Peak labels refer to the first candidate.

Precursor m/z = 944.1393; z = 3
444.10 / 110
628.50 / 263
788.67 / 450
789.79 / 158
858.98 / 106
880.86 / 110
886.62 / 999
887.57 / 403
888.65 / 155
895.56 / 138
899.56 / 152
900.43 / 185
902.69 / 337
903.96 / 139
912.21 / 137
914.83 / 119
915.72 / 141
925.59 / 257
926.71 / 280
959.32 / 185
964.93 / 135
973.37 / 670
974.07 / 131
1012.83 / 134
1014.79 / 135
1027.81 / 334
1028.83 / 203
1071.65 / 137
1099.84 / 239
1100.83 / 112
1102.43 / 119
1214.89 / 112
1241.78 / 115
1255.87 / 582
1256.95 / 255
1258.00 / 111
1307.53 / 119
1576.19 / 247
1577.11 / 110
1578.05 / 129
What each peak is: 886.62 y9; 444.10 y9 2+; 1014.79 y11; 1071.65 y12; 1255.87 y14; 628.50 y14 2+; 902.69 y19 2+; 959.32 y20 2+; 1099.84 y23 2+; 914.83 b9; 1027.81 b10; 1576.19 b15; 788.67 b15 2+; 880.86 b17 2+; 973.37 b20 2+; 1307.53 b27 2+; 900.43 b18-H2O 2+; 1012.83 b21-H2O 2+; 887.57 y9 isotope; 1028.83 b10 isotope; 1256.95 y14 isotope; 1577.11 b15 isotope
Possible peptides:
  KGYGNLPLAIGESGW(+31.99)PSGGAPGATVENAK (speculative)

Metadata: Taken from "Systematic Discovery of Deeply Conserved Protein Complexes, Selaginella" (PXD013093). The sample was prepared from Selaginella moellendorffii. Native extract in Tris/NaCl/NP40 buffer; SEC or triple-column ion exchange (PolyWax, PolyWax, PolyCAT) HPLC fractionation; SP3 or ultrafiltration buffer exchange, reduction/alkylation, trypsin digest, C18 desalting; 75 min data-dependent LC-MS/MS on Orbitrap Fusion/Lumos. Conditions of this sample: run type: fraction series; material: green tissue; extract: native protein extract, size exclusion chromatography; fraction: SEC fraction 33. Enzyme: trypsin. Spectra were acquired on Orbitrap Fusion Lumos. Fragment masses are of low resolution, good to about 0.5 m/z.